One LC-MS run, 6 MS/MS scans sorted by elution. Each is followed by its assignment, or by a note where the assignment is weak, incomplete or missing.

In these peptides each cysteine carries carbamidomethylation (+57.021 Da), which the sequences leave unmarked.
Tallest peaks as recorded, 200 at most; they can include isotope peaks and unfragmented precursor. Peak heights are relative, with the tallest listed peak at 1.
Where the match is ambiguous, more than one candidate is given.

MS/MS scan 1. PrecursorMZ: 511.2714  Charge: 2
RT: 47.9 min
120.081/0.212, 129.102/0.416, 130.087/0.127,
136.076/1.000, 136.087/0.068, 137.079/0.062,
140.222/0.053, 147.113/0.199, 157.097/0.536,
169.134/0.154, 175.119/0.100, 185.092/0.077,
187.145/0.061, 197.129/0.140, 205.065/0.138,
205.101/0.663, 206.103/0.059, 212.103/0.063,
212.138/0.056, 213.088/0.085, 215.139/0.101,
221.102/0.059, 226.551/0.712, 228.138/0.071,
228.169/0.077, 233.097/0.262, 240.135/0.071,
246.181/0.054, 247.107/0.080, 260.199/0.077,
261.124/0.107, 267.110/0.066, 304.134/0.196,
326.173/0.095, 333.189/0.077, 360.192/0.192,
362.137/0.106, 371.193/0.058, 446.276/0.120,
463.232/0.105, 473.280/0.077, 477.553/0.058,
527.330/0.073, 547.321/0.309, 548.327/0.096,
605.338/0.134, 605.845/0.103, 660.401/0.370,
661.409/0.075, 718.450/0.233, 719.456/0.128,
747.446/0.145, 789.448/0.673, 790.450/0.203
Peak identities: 175.119: y1+ +R | 333.189: y3+ +TG | 446.276: y4+ +L | 547.321: y5+ +T | 660.401: y6+ +L | 789.448: y7+ +E | 233.097: b2+ +TM | 362.137: b3+ +E | 205.101: a2+ | 206.103: a2+ M+1 | 548.327: y5+ M+1 | 661.409: y6+ M+1 | 790.450: y7+ M+1
Leading candidate: TMELTLTGR (confident)
Intensity explained: 32%; Cleavages seen: 6 of 8; Order not fixed by the main ion series: T1-M2, T7-G8

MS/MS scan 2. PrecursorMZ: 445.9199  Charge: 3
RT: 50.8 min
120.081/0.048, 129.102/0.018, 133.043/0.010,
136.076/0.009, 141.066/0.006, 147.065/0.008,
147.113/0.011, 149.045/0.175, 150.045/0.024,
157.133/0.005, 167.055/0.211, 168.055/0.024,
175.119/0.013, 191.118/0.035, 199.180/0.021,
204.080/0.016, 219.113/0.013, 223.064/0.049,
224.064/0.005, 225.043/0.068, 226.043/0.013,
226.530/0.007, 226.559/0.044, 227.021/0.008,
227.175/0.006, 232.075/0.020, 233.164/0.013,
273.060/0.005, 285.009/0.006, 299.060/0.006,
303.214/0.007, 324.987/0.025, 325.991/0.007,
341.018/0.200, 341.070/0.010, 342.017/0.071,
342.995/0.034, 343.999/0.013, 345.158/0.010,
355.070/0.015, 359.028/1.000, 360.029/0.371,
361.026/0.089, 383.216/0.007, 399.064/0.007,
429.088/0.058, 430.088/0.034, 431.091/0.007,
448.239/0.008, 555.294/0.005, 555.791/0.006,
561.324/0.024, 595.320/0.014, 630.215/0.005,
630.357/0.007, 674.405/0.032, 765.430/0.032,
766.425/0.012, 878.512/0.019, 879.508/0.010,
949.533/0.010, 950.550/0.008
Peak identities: 175.119: y1+ +R | 303.214: y2+ +K | 595.320: y4+ +YE | 765.430: y6+ +GL | 383.216: y6++ | 878.512: y7+ +L | 949.533: y8+ +A | 555.294: y9++ +C | 227.175: b2+ +LL | 199.180: a2+ | 133.043: immonium C(cam) | 136.076: immonium Y | 555.791: y9++ M+1 | 879.508: y7+ M+1
Leading candidate: LLCALGLYEKR (probable)
Intensity explained: 6%; Cleavages seen: 7 of 10; Order not fixed by the main ion series: G6-L7, Y8-E9

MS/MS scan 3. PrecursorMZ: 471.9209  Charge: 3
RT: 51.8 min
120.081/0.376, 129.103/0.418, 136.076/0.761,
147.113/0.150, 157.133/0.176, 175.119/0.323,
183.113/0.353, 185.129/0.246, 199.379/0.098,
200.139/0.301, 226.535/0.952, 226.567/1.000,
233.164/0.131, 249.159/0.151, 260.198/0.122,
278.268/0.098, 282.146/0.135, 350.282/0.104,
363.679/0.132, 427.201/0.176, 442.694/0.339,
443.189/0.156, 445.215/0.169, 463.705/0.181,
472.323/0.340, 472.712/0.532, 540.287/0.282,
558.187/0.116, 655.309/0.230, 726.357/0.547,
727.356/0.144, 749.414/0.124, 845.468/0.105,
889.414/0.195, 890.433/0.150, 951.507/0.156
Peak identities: 175.119: y1+ +R | 427.201: y3+ +HD | 540.287: y4+ +L | 655.309: y5+ +D | 726.357: y6+ +A | 363.679: y6++ | 889.414: y7+ +Y | 445.215: y7++ | 282.146: b3-NH3+ | 200.139: a2+ | 136.076: immonium Y | 727.356: y6+ M+1
Leading candidate: QVALLYADLHDR (confident)
Intensity explained: 34%; Cleavages seen: 6 of 11; Order not fixed by the main ion series: Q1-L5, H10-D11

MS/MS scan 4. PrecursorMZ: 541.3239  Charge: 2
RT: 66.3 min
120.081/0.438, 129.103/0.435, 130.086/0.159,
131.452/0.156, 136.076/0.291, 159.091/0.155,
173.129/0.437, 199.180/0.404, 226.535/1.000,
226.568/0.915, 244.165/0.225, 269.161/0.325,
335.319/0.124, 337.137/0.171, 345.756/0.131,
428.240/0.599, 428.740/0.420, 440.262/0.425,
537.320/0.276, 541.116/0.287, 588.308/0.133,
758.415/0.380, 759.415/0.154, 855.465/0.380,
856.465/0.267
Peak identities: 244.165: y2+ +PK | 588.308: y5+ +WSA | 758.415: y7+ +GL | 855.465: y8+ +P | 428.240: y8++ | 129.103: y1-H2O+ | 130.086: y1-NH3+ | 199.180: a2+ | 159.091: immonium W | 428.740: y8++ M+1 | 759.415: y7+ M+1 | 856.465: y8+ M+1
Leading candidate: ILPGLWSAPK (likely) or IIPGLWSAPK (unlikely)
These differ only by I and L, which have the same mass.

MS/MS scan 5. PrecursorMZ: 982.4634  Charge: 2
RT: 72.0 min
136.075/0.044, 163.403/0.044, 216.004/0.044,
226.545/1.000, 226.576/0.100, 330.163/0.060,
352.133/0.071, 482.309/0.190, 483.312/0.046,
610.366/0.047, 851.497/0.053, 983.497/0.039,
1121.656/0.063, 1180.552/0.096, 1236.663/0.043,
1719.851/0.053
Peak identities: 482.309: y4+ | 610.366: y5+ +Q | 851.497: y7+ +QL | 1121.656: y10+ +GNV | 1236.663: y11+ +D | 352.133: b3+ +MGY | 136.075: immonium Y | 483.312: y4+ M+1
Leading candidate: MGYMMNDGNVQLQPPLR (probable)
Intensity explained: 28%; Cleavages seen: 6 of 16; Order not fixed by the main ion series: M1-Y3, M4-N6, G8-V10, Q11-L12, P14-R17

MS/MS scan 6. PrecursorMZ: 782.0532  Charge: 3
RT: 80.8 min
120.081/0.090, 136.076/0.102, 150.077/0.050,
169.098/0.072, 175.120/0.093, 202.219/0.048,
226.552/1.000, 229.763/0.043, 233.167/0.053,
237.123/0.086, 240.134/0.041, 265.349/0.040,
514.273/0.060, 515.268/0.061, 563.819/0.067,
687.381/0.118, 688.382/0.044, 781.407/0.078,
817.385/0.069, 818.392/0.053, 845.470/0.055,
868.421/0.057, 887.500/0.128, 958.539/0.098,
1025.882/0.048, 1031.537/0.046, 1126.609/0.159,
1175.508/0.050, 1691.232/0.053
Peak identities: 175.120: y1+ +R | 687.381: y6+ | 887.500: y8+ +SI | 958.539: y9+ +A | 563.819: y11++ +PA | 817.385: b8+ | 233.167: a2+ | 240.134: int PAA | 120.081: immonium F | 688.382: y6+ M+1 | 818.392: b8+ M+1
Leading candidate: LFDPSDAAAQSDPAASINADLVR (probable)
Intensity explained: 29%; Cleavages seen: 6 of 22; Order not fixed by the main ion series: L1-A8, A9-D12, P13-A14, S16-I17, N18-V22

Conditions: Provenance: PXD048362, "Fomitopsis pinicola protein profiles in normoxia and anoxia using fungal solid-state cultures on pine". Biological source: Fomitopsis pinicola. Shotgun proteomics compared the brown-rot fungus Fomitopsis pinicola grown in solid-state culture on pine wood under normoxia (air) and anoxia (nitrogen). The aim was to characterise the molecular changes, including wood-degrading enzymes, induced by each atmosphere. The digesting enzyme was trypsin. Spectra were acquired on Orbitrap Exploris 480.